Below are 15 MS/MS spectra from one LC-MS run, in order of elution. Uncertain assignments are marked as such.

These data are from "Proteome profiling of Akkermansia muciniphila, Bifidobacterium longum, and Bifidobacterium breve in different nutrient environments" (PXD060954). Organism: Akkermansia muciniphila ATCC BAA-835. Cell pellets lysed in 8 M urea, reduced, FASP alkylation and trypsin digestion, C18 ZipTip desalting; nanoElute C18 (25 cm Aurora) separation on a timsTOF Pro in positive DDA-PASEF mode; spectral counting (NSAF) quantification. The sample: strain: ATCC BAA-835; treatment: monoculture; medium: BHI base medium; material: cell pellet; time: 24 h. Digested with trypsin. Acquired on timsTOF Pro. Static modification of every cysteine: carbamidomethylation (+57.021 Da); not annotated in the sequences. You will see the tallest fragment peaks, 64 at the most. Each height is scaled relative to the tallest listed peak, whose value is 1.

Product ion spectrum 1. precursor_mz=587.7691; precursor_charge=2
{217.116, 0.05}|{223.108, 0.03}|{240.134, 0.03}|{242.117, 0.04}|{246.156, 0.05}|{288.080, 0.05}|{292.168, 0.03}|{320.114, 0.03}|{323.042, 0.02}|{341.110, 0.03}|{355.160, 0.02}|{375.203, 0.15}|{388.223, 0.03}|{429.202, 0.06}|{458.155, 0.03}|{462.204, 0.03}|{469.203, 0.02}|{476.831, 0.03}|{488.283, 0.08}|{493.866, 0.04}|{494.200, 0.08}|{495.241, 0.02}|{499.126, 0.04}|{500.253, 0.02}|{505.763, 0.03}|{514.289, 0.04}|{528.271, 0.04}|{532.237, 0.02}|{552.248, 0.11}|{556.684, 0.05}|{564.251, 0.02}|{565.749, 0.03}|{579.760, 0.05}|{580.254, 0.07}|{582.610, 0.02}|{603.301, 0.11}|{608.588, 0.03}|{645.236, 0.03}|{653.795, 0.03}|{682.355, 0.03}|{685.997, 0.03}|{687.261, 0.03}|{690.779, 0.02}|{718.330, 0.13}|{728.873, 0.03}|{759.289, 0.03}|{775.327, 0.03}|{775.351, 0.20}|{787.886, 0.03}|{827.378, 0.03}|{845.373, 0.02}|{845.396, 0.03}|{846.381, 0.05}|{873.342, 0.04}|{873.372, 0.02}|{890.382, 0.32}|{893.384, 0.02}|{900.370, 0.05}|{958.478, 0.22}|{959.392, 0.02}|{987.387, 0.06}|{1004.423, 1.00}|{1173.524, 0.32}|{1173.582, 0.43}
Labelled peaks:
* 246.156 = y2+
* 288.080 = int(N[+0.9840]GD)
* 375.203 = y3+
* 488.283 = y4+
* 494.200 = y9-NH3++
* 552.248 = y10++
* 603.301 = y5+
* 687.261 = b7+
* 718.330 = y6+
* 775.351 = y7+
* 873.372 = y8-NH3+
* 890.382 = y8+
* 987.387 = y9-NH3+
* 1004.423 = y9+
Likeliest peptide: AVNN[+0.9840]GDDLEAR [0.99]

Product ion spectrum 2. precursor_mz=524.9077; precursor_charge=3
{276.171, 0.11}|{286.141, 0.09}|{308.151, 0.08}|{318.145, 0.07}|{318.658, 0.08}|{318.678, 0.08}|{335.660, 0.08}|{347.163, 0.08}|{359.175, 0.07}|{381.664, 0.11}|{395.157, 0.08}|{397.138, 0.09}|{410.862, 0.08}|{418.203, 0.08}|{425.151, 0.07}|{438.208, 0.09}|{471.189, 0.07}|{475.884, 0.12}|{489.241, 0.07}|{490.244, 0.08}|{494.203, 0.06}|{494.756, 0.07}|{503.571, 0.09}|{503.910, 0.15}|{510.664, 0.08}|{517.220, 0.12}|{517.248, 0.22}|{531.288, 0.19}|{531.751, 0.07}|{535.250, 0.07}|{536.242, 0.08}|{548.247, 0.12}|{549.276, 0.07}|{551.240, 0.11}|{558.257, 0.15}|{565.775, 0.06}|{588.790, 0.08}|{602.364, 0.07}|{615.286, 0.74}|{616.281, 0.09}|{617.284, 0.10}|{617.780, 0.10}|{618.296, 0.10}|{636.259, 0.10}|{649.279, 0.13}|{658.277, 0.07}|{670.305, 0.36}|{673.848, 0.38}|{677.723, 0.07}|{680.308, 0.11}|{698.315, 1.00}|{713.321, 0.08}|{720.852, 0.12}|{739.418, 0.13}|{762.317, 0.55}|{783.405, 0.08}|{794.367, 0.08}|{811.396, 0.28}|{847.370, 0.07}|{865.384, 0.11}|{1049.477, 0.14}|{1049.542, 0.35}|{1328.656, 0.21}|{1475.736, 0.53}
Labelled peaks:
* 276.171 = b2+
* 308.151 = y7++
* 381.664 = y8++
* 438.208 = y9++
* 475.884 = y14+++
* 517.248 = b5-H2O+
* 535.250 = b5+
* 558.257 = y6+
* 615.286 = y7+
* 649.279 = y13++
* 680.308 = b6-H2O+
* 698.315 = b6+
* 713.321 = y14++
* 762.317 = y8+
* 783.405 = a7+
* 794.367 = b7-NH3+
* 811.396 = b7+
Likeliest peptide: FKGDSYIM[+15.9949]GSAAN[-17.0265]GR [0.70]

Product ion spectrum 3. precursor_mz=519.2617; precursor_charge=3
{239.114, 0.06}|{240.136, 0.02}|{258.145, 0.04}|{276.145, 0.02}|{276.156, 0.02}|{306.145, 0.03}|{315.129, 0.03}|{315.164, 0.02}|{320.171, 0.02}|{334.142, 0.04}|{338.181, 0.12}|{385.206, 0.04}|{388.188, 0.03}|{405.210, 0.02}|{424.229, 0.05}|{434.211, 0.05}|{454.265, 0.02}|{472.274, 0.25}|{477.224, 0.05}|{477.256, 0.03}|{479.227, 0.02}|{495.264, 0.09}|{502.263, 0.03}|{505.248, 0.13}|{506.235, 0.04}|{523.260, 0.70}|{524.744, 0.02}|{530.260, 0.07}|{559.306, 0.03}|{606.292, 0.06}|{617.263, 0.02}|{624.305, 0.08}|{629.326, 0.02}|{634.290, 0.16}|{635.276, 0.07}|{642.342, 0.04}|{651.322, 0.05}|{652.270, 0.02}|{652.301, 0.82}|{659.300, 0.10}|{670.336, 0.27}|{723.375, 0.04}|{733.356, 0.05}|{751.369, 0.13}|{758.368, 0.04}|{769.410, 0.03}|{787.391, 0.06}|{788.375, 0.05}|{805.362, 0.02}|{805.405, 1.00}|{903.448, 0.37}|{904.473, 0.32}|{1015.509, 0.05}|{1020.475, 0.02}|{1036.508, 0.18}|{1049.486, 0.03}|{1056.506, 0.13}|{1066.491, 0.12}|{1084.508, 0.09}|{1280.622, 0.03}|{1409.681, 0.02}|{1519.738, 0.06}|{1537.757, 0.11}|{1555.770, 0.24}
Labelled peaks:
* 239.114 = b2+
* 258.145 = y2-H2O+
* 276.156 = y2+
* 315.129 = int(NAE)
* 315.164 = int(TVN)
* 320.171 = b3-H2O+
* 338.181 = b3+
* 434.211 = b4-H2O+
* 454.265 = y4-H2O+
* 472.274 = y4+
* 495.264 = a5+
* 505.248 = b5-H2O+
* 506.235 = b5-NH3+
* 523.260 = b5+
* 559.306 = y5+
* 624.305 = a6+
* 634.290 = b6-H2O+
* 635.276 = b6-NH3+
* 642.342 = y6+
* 652.301 = b6+
* 723.375 = a7+
* 733.356 = b7-H2O+
* 751.369 = b7+
* 787.391 = y7-H2O+
* 788.375 = y7-NH3+
* 805.405 = y7+
* 904.473 = y8+
* 1015.509 = y9-H2O+
* 1056.506 = a10+
* 1066.491 = b10-H2O+
* 1084.508 = b10+
* 1280.622 = b12+
* 1555.770 = parent+
Likeliest peptide: HTVNAEVYT[-18.0106]SPVEK [0.85]

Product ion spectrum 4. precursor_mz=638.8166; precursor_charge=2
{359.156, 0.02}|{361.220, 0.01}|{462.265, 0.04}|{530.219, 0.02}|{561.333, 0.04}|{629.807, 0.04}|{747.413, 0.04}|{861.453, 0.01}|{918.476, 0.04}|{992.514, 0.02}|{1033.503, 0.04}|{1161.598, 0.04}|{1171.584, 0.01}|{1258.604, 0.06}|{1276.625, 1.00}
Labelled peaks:
* 359.156 = b3+
* 361.220 = y3+
* 462.265 = y4+
* 530.219 = b5+
* 561.333 = y5+
* 629.807 = parent-H2O++
* 747.413 = y6+
* 861.453 = y7+
* 918.476 = y8+
* 1033.503 = y9+
* 1161.598 = y10+
* 1276.625 = parent+
Likeliest peptide: DKDGNWVTSVR [0.99]

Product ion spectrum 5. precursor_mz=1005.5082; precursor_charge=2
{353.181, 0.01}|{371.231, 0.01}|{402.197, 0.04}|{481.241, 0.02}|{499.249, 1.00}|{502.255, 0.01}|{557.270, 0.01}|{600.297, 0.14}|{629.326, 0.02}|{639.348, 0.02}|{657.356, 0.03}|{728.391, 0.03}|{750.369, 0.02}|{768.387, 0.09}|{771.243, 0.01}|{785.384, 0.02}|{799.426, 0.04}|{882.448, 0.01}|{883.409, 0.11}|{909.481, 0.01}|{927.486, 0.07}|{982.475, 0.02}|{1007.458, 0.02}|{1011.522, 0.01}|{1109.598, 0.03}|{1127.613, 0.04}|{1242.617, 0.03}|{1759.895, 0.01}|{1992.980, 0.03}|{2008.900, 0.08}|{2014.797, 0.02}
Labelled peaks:
* 353.181 = int(PPTG)
* 371.231 = b4+
* 402.197 = y4+
* 481.241 = y5-H2O+
* 499.249 = y5+
* 600.297 = y6+
* 639.348 = b7-H2O+
* 657.356 = b7+
* 728.391 = b8+
* 750.369 = y8-H2O+
* 768.387 = y8+
* 799.426 = b9+
* 883.409 = y9+
* 909.481 = b10-H2O+
* 927.486 = b10+
* 982.475 = y10+
* 1011.522 = b11-NH3+
* 1109.598 = b12-H2O+
* 1127.613 = b12+
* 1242.617 = b13+
Likeliest peptide: AVTVTGQAAQTVDPATPPTGQ [0.99]

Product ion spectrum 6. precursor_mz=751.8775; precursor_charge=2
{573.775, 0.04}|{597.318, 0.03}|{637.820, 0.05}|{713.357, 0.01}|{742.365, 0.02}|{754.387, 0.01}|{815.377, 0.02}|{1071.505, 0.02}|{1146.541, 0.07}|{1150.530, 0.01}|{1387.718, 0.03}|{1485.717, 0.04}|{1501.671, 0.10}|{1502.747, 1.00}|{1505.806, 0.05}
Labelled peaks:
* 573.775 = y11++
* 637.820 = y12++
* 713.357 = b6+
* 1071.505 = b10+
* 1146.541 = y11+
* 1387.718 = y13+
* 1502.747 = parent+
Likeliest peptide: DLKPQMSAAEVADK [0.90]

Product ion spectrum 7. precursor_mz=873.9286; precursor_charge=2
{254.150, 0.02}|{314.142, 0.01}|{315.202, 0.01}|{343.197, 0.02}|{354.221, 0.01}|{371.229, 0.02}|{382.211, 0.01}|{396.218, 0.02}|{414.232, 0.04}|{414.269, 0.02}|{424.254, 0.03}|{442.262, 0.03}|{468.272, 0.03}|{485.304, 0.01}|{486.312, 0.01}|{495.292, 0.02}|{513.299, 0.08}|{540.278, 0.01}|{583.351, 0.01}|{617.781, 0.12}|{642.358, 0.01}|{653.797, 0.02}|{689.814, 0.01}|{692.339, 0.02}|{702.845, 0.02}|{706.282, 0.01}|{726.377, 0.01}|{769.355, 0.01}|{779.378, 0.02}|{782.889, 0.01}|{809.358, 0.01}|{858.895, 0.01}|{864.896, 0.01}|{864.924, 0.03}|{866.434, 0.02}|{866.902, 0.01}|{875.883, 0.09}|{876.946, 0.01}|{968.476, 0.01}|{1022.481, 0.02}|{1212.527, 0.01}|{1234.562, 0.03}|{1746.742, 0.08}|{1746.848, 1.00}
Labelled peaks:
* 315.202 = a4+
* 343.197 = b4+
* 371.229 = int(GTLV)
* 414.269 = a5+
* 424.254 = b5-H2O+
* 442.262 = b5+
* 485.304 = a6+
* 495.292 = b6-H2O+
* 513.299 = b6+
* 617.781 = y11++
* 692.339 = y6+
* 702.845 = y13++
* 779.378 = y7+
* 864.924 = parent-H2O++
* 968.476 = b10+
* 1022.481 = y9+
* 1234.562 = y11+
* 1746.848 = parent+
Likeliest peptide: AGTLVAPN[+0.9840]GWSPEHGPR [0.85]

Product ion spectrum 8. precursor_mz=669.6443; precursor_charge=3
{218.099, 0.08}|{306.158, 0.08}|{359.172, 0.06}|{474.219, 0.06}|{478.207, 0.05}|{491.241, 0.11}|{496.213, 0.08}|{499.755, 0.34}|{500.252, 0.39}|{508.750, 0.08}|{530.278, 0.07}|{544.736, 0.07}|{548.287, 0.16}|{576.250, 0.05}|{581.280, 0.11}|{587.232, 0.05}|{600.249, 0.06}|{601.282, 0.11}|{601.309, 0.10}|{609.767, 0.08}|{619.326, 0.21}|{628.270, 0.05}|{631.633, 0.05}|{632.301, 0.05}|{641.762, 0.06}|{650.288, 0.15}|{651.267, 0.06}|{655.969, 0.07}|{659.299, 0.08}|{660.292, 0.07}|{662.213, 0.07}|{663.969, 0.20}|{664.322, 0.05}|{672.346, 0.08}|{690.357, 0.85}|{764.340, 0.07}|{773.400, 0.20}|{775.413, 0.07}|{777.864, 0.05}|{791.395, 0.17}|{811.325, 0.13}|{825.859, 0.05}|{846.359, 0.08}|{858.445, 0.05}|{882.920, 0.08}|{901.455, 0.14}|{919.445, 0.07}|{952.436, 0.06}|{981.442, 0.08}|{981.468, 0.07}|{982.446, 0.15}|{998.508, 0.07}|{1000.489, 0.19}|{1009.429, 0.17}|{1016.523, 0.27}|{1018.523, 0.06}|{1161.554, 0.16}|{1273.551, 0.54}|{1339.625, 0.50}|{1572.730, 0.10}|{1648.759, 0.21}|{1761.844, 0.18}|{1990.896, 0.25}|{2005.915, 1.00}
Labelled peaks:
* 218.099 = a2+
* 306.158 = y2+
* 359.172 = b3+
* 491.241 = y9-NH3++
* 496.213 = b8-H2O++
* 499.755 = y9++
* 530.278 = y4-H2O+
* 544.736 = b9-H2O++
* 548.287 = y4+
* 581.280 = y10++
* 601.309 = y5-H2O+
* 619.326 = y5+
* 631.633 = y16+++
* 650.288 = b11-H2O++
* 659.299 = b11++
* 663.969 = parent-NH3+++
* 672.346 = y6-H2O+
* 690.357 = y6+
* 773.400 = y7+
* 777.864 = b14-H2O++
* 846.359 = b7+
* 901.455 = y8+
* 981.468 = y9-NH3+
* 998.508 = y9+
* 1009.429 = b8+
* 1161.554 = y10+
* 1572.730 = b14+
* 1648.759 = y14+
* 1761.844 = y15+
Likeliest peptide: NMIDKDEYPQT[-18.0106]AAIEMR [0.80]

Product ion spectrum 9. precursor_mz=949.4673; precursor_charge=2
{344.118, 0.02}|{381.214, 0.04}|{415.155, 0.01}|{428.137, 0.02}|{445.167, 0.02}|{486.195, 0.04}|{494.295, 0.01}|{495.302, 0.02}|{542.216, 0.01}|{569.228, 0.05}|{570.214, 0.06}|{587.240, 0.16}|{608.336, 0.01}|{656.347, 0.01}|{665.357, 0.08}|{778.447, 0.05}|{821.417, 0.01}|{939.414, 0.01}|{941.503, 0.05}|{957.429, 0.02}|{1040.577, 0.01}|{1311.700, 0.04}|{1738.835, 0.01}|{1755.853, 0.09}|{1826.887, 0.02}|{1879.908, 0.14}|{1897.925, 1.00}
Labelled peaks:
* 344.118 = int(N[+0.9840]GGN)
* 381.214 = y3+
* 486.195 = b6+
* 494.295 = y4+
* 569.228 = b7-H2O+
* 570.214 = b7-NH3+
* 587.240 = b7+
* 608.336 = y5+
* 656.347 = y12++
* 665.357 = y6+
* 778.447 = y7+
* 939.414 = b11-H2O+
* 941.503 = y8+
* 957.429 = b11+
* 1040.577 = y9+
* 1311.700 = y12+
* 1738.835 = y17-NH3+
* 1755.853 = y17+
* 1826.887 = y18+
* 1897.925 = parent+
Likeliest peptide: AAN[+0.9840]GGNTPSSVYLGNIYAK [0.55] or AAN[+0.9840]GGNTPSSVYLGNLYAK [0.25] or AANGGN[+0.9840]TPSSVYLGNIYAK [0.10]

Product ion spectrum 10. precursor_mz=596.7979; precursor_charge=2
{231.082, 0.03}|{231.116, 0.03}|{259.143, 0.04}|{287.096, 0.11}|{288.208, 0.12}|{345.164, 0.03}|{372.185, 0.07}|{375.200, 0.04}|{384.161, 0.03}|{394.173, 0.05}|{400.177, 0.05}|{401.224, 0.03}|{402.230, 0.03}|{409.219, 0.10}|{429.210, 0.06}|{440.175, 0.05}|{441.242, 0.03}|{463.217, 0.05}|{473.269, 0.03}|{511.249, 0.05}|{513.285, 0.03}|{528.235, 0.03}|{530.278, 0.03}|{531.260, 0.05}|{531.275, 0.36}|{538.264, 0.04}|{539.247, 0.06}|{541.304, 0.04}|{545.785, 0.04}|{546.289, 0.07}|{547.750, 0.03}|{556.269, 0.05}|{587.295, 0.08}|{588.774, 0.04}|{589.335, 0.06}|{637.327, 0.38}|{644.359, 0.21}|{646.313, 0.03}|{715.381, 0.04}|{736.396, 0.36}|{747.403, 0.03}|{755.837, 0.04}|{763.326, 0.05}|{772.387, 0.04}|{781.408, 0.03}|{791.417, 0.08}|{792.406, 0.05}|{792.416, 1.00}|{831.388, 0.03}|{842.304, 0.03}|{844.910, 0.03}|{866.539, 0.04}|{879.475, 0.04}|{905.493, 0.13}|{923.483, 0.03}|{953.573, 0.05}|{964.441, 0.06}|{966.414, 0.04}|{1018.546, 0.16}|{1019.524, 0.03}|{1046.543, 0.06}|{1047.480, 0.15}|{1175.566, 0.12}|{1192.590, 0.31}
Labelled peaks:
* 287.096 = b3+
* 372.185 = a4+
* 400.177 = b4+
* 409.219 = y3+
* 440.175 = b5-NH3+
* 463.217 = int(LDYA)
* 530.278 = y10-H2O++
* 538.264 = b6-H2O+
* 539.247 = b6-NH3+
* 556.269 = b6+
* 637.327 = y5+
* 736.396 = y6+
* 1192.590 = parent+
Likeliest peptide: N[+0.9840]GNLGVLDYAR [0.65] or NGN[+0.9840]LGVLDYAR [0.30]

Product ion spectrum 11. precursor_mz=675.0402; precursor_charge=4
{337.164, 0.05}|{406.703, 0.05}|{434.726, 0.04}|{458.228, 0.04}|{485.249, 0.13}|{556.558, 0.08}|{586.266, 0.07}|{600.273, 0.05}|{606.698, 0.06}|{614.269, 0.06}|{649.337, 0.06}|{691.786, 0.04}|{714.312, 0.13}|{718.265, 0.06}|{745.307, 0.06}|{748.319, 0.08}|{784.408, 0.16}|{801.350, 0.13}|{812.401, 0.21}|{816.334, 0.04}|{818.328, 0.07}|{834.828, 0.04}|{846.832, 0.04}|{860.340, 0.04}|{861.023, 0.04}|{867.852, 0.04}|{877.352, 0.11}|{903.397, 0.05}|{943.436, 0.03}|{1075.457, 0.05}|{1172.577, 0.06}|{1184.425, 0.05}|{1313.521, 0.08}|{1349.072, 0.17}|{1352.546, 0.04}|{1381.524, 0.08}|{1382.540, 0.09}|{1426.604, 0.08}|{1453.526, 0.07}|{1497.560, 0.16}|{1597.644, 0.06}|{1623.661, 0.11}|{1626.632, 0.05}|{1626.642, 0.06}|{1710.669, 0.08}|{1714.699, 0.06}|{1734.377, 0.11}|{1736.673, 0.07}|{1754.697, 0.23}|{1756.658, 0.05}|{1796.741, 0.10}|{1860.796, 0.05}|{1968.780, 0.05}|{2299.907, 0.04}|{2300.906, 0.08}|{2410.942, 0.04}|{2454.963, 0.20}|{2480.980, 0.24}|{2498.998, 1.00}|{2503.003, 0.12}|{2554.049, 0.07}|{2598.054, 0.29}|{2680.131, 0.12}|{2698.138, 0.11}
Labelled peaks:
* 406.703 = b7++
* 485.249 = y3+
* 600.273 = y4+
* 649.337 = b6+
* 714.312 = y5+
* 784.408 = a7+
* 801.350 = y6+
* 812.401 = b7+
* 1349.072 = parent++
* 2299.907 = y20+
* 2300.906 = y20+ isotope
* 2410.942 = y21-NH3+
* 2480.980 = y22-H2O+
* 2498.998 = y22+
* 2598.054 = y23+
Likeliest peptide: VVAQHNYM[+15.9949]SGLGALQGDTSNDYFR + a calcium ion in place of two protons (+37.947 Da) (site open) [0.40]

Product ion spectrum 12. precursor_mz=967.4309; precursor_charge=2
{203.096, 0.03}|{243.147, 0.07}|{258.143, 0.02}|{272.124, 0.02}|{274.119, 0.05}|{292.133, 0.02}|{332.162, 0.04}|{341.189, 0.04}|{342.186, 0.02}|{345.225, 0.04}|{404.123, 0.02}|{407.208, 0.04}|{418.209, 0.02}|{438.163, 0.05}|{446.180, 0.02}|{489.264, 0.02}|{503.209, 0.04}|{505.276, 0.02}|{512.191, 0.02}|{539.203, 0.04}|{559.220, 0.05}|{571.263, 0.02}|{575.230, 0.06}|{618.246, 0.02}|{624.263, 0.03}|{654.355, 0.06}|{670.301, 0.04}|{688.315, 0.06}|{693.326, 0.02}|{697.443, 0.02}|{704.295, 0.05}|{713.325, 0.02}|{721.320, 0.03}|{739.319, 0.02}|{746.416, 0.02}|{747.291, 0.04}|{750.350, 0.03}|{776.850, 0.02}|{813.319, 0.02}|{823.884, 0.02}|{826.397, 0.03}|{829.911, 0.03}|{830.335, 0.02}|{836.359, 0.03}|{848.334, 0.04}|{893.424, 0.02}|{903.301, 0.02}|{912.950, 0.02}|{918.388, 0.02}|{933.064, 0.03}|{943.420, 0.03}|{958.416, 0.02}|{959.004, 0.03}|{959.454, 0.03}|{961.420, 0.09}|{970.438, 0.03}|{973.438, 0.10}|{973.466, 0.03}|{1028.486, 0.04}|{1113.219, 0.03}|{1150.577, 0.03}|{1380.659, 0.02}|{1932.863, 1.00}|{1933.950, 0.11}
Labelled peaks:
* 575.230 = b6+
* 670.301 = b7-H2O+
* 688.315 = b7+
* 704.295 = y5+
* 830.335 = b8-H2O+
* 848.334 = b8+
* 943.420 = b9-H2O+
* 958.416 = parent-H2O++
* 961.420 = b9+
* 973.438 = y8+
Likeliest peptide: TEN[+0.9840]GATLCIPTAFCSYK [0.50]

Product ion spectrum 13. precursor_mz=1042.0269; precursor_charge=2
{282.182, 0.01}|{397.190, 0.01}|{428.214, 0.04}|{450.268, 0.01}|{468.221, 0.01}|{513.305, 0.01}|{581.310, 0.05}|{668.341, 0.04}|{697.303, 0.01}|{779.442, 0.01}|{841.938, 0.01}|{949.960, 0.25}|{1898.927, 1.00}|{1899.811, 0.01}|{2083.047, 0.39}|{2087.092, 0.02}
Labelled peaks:
* 282.182 = b3+
* 397.190 = int(PPAM)
* 450.268 = b5+
* 513.305 = y5-NH3+
* 581.310 = b6+
* 668.341 = b7+
* 949.960 = y18++
* 1898.927 = y18+
* 2083.047 = parent+
Likeliest peptide: AIPPAMSPDAPDYVQNVLGK [0.90]

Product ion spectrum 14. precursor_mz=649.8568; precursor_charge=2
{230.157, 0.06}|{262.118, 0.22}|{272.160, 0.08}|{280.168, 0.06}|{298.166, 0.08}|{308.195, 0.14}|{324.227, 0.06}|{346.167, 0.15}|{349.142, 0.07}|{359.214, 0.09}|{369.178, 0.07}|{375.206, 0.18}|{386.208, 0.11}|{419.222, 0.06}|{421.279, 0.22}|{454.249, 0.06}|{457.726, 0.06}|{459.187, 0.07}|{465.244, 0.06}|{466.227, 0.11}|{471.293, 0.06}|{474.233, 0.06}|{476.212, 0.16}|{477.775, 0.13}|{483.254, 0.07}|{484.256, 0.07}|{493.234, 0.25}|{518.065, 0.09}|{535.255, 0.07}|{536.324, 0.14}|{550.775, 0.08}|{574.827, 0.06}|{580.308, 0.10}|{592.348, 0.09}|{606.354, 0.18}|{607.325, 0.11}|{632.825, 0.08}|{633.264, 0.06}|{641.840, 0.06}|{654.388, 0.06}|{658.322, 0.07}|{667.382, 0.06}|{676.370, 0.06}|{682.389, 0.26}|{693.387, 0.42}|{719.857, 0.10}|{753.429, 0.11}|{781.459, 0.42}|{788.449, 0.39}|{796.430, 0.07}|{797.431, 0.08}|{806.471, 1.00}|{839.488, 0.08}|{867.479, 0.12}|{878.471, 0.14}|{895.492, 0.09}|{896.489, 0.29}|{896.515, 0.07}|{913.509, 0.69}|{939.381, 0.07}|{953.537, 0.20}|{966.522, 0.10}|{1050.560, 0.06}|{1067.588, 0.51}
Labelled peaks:
* 262.118 = int(FN)
* 272.160 = b3+
* 308.195 = int(PPL)
* 324.227 = int(PLI)
* 346.167 = y3+
* 369.178 = b4-NH3+
* 386.208 = b4+
* 421.279 = int(PPLI)
* 465.244 = b5-H2O+
* 466.227 = b5-NH3+
* 471.293 = int(PLIF)
* 476.212 = y4-NH3+
* 483.254 = b5+
* 493.234 = y4+
* 580.308 = b6+
* 676.370 = b7-NH3+
* 682.389 = int(PPLIFN)
* 693.387 = b7+
* 788.449 = b8-H2O+
* 806.471 = b8+
* 896.489 = y8-NH3+
* 913.509 = y8+
* 953.537 = b9+
* 1050.560 = b10-NH3+
* 1067.588 = b10+
Likeliest peptide: TVANPPLIFNVN [0.99]

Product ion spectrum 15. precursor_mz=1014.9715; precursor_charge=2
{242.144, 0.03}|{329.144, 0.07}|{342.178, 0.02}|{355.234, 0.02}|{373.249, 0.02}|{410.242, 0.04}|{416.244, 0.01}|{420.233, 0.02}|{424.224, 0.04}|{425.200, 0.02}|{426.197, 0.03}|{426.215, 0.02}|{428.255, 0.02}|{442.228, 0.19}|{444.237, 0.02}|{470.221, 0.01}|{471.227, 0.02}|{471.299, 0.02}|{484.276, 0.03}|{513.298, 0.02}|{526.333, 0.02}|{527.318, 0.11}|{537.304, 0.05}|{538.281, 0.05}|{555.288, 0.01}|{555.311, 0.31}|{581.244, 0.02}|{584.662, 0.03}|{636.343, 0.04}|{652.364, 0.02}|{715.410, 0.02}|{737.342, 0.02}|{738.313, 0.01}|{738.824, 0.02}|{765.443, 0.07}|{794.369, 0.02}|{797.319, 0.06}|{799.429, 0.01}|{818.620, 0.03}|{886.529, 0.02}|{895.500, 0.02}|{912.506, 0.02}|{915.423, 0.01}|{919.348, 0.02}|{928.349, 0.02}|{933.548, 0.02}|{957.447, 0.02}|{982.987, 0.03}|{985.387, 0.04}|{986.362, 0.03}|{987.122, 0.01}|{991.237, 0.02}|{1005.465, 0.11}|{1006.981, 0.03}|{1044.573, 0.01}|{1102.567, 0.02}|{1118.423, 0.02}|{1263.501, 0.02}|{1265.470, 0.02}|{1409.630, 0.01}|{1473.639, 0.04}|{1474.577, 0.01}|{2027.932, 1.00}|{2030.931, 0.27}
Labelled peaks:
* 329.144 = b3+
* 424.224 = b4-H2O+
* 425.200 = b4-NH3+
* 442.228 = b4+
* 527.318 = a5+
* 537.304 = b5-H2O+
* 538.281 = b5-NH3+
* 555.311 = b5+
* 652.364 = b6+
* 765.443 = b7+
* 797.319 = y6+
* 895.500 = b8-NH3+
* 912.506 = b8+
* 985.387 = y8+
* 1005.465 = parent-H2O++
* 1263.501 = y10+
* 1409.630 = y12-CH4SO+
* 1473.639 = y12+
* 2027.932 = parent+
Likeliest peptide: QAELLPIFMGMMTDM[+15.9949]QR selected as M+1 [0.65] or QAELLPIFMGMM[+15.9949]TDMQR selected as M+1 [0.30]